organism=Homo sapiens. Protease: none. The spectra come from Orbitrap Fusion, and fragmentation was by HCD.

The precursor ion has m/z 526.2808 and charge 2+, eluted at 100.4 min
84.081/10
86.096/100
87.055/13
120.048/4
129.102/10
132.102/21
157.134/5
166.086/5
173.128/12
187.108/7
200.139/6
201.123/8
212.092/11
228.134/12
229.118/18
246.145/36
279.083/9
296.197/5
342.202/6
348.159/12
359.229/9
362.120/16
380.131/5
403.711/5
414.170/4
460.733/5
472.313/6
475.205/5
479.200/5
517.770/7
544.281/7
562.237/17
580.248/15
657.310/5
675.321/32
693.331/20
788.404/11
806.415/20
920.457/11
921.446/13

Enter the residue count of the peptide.
Its length is 9 residues.

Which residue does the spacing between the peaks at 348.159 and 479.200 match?
The step is 131.041; methionine (M) has residue mass 131.040 and matches it.

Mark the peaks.
132.102 = y1 +L | 246.145 = y2 +N | 359.229 = y3 +I | 472.313 = y4 +I | 201.123 = b2 +SL | 348.159 = b3 +M[Oxidation] | 479.200 = b4 +M | 580.248 = b5 +T | 693.331 = b6 +I | 806.415 = b7 +I | 920.457 = b8 +N | 228.134 = y2-H2O | 229.118 = y2-NH3 | 342.202 = y3-NH3 | 562.237 = b5-H2O | 675.321 = b6-H2O | 788.404 = b7-H2O | 173.128 = a2 | 517.770 = precursor-NH3 2+ | 279.083 = int M[Oxidation]M | 362.120 = int M[Oxidation]MT-H2O | 380.131 = int M[Oxidation]MT | 86.096 = L/I immonium | 87.055 = N immonium

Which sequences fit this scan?
SLM[Oxidation]MTIINL
Confidence in the match: strong
Alternative assignments: SLMM[Oxidation]TIINL [very weak]
These differ only in where the modification sits.

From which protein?
DNA topoisomerase 2-alpha (TOP2A, P11388), residues 763 to 771.

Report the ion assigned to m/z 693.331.
The annotation at m/z 693.331 is b6, which stands for the first 6 residues (SLMMTI), charge 1+.

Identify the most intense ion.
The identity of the m/z 86.096 peak is L/I immonium: the immonium ion of leucine or isoleucine.

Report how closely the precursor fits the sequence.
Calculated m/z: 526.2799; error: +1.6 ppm.